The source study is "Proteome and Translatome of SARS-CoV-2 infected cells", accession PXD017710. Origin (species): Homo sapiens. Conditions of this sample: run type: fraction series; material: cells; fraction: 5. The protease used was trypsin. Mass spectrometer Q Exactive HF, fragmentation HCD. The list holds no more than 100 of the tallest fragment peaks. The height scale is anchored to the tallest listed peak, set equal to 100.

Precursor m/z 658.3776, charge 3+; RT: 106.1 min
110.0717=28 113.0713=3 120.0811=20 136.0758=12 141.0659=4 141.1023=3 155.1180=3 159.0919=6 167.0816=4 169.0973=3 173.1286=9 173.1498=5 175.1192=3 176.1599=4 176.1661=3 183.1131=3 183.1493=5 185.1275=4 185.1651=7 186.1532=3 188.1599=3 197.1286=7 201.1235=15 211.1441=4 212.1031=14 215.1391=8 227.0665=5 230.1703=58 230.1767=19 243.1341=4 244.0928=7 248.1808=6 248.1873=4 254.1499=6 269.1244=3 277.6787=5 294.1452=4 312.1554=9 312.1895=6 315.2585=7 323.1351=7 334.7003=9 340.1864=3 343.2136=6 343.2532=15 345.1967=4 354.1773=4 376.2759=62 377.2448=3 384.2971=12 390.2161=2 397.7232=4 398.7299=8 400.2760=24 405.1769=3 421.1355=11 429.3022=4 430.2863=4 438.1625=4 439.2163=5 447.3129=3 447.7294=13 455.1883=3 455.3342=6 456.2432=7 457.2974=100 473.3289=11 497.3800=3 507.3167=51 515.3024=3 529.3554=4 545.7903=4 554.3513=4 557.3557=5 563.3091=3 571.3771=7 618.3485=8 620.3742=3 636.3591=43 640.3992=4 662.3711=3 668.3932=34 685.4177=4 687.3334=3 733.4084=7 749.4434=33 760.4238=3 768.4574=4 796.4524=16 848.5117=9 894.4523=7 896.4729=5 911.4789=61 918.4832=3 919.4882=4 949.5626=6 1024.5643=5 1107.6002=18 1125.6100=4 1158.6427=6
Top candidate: (tmt)-LGGPNQDLTVLEMK(tmt)
Certainty: 99%
Modified residues: a TMT 6/10/11-plex tag on the N-terminus and a TMT 6/10/11-plex tag on K14
Monoisotopic mass: 1972.1069 Da
Observed mass: 1972.111 Da
Stretches of unproven order: none
Fragment assignments: internal TV-CO (173.1286) | internal TV-H2O (183.1131) | internal LT-H2O (197.1286) | internal TV (201.1235) | internal PN (212.1031) | internal LT (215.1391) | cleaved tag (230.1703) | internal LE (243.1341) | internal QD (244.0928) | internal GPN (269.1244) | a1 (315.2585) | b1 (343.2532) | y1 (376.2759) | b2 (400.2760) | a3 (429.3022) | internal PNQD (455.1883) | b3 (457.2974) | y2 (507.3167) | b4 (554.3513) | y3-H2O (618.3485) | y3 (636.3591) | a5 (640.3992) | b5 (668.3932) | y4 (749.4434) | a6 (768.4574) | b6 (796.4524) | y5 (848.5117) | b7-NH3 (894.4523) | b7 (911.4789) | y6 (949.5626) | b8 (1024.5643) | b9-H2O (1107.6002) | b9 (1125.6100)